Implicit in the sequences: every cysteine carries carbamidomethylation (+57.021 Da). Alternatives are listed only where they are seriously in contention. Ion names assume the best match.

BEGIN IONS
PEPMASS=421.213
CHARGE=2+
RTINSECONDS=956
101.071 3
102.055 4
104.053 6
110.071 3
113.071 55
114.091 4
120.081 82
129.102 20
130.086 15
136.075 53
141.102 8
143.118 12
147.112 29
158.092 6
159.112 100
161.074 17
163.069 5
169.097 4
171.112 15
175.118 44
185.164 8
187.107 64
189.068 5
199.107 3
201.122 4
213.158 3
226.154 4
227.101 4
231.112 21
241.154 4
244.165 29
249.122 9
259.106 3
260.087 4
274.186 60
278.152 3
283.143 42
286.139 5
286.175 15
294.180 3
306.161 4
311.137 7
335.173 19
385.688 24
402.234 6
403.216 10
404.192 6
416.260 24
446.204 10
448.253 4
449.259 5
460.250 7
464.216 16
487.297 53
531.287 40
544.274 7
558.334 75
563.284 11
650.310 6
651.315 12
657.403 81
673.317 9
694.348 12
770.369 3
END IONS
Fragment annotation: 120.081 is Imm-F; 136.075 is Imm-Y; 158.092 is y1-NH3; 175.118 is y1; 274.186 is y2; 283.143 is a2; 286.139 is internal-ADV; 311.137 is b2; 460.250 is y4; 531.287 is y5; 694.348 is y6
Peptide candidates:
1. FYAADVR [confident, 98%]
Chemical formula: C39H56N10O11 | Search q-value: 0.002 | Neutral mass: 840.411 Da

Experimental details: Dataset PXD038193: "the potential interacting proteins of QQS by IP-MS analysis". This sample is of Arabidopsis thaliana origin. Experimental condition: material: anthers; time: flower stage 12-15; genotype: QQS overexpression (35S:QQS-Flag); extract: anti-FLAG immunoprecipitation. The proteins underwent trypsin digestion. The fragmentation method was HCD, and the measurements were made on LTQ.